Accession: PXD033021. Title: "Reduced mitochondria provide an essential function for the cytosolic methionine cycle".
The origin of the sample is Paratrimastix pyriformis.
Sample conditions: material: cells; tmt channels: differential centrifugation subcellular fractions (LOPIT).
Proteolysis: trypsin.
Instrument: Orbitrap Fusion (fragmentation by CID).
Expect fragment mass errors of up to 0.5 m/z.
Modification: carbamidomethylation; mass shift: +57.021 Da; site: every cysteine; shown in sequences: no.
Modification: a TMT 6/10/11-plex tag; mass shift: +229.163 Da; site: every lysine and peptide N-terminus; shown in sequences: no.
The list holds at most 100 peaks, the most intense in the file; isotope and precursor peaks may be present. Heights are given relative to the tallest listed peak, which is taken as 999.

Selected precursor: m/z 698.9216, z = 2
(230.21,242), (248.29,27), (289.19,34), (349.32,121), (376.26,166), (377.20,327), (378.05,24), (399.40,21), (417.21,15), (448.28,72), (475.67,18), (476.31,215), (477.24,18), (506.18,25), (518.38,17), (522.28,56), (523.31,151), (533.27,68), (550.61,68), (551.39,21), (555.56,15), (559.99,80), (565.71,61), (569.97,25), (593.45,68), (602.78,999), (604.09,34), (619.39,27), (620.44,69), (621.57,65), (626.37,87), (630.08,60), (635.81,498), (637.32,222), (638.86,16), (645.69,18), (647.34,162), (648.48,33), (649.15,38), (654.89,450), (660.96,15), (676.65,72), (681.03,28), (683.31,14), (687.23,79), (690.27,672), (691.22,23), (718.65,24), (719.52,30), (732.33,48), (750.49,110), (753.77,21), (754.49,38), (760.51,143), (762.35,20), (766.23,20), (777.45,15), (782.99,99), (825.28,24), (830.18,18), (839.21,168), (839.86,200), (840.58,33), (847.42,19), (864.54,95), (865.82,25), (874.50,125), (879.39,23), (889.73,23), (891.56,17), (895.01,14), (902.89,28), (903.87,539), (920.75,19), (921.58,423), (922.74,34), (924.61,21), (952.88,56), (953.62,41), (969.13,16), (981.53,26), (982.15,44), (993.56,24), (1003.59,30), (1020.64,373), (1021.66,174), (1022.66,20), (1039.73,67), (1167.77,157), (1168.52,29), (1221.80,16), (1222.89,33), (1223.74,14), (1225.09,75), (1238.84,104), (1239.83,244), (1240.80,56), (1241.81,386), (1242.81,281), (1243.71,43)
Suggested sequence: FVGNLNFK
P(correct): 0.99
Modified residues: only the fixed ones
Calculated monoisotopic mass: 1395.8280 Da
Explained intensity: 35%
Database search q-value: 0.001
Precursor neutral mass: 1395.829 Da
Peptide ends: one end was not made by the enzyme
Order taken from the database: none
Assignments:
- 349.32: a1
- 376.26: y1
- 377.20: b1
- 378.05: b1 iso1
- 448.28: a2
- 476.31: b2
- 477.24: b2 iso1
- 523.31: y2
- 533.27: b3
- 620.44: y3-NH3
- 637.32: y3
- 647.34: b4
- 648.48: b4 iso1
- 690.27: p-H2O^2
- 750.49: y4
- 760.51: b5
- 864.54: y5
- 874.50: b6
- 921.58: y6
- 922.74: y6 iso1
- 993.56: a7
- 1020.64: y7